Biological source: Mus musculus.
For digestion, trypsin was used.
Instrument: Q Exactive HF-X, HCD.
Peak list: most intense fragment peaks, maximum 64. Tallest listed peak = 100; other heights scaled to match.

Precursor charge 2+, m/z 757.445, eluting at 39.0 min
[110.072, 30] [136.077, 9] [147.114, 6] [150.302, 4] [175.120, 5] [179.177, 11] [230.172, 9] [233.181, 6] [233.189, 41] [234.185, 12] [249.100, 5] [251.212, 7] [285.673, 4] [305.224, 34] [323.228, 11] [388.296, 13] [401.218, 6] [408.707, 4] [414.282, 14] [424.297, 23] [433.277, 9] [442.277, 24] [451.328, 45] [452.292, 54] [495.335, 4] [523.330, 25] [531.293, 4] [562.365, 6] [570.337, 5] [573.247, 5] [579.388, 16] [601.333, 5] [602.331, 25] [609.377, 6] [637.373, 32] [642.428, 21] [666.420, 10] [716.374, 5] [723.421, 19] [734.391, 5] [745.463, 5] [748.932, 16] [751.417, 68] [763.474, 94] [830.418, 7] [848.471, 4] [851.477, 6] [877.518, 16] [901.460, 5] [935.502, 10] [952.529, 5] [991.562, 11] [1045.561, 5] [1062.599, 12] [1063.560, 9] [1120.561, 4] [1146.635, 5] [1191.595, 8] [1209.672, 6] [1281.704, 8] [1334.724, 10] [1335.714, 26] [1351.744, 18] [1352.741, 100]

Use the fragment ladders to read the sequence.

The precursor is at m/z 757.445, its charge is 2+, and its neutral mass is 1512.875 Da.

Take water plus a proton (19.018) as the start and read the y series from the C-terminus:
y1 451.328: +432.310 = K(+304.21)
y2 579.388: +128.060 = Q
y3 666.420: +87.032 = S
y4 763.474: +97.054 = P
y5 877.518: +114.044 = N
y6 991.562: +114.044 = N
y7 1062.599: +71.037 = A
Last y ion to MH+: 451.28 = F with the terminal +304.21

b-ion ladder, read starting at the N-terminus, from a single proton (1.007):
b1 452.292: +451.285 = F with the terminal +304.21
b2 523.330: +71.038 = A
b3 637.373: +114.043 = N
b4 751.417: +114.044 = N
b5 848.471: +97.054 = P
b6 935.502: +87.031 = S
b7 1063.560: +128.058 = Q
Taking water and the last b ion from MH+ leaves 432.31 = K(+304.21)

The sequence assigned to this spectrum is (+304.21)-FANNPSQK(+304.21), and its computed mass is 1512.855 Da.

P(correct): 0.99
Fragment matches: 424.297 a1; 451.328 y1; 452.292 b1; 495.335 a2; 523.330 b2; 562.365 y2-NH3; 579.388 y2; 609.377 a3; 637.373 b3; 666.420 y3; 723.421 a4; 734.391 b4-NH3; 745.463 y4-H2O; 748.932 p-NH3²⁺; 751.417 b4; 763.474 y4; 848.471 b5; 877.518 y5; 935.502 b6; 991.562 y6; 1045.561 b7-H2O; 1062.599 y7; 1063.560 b7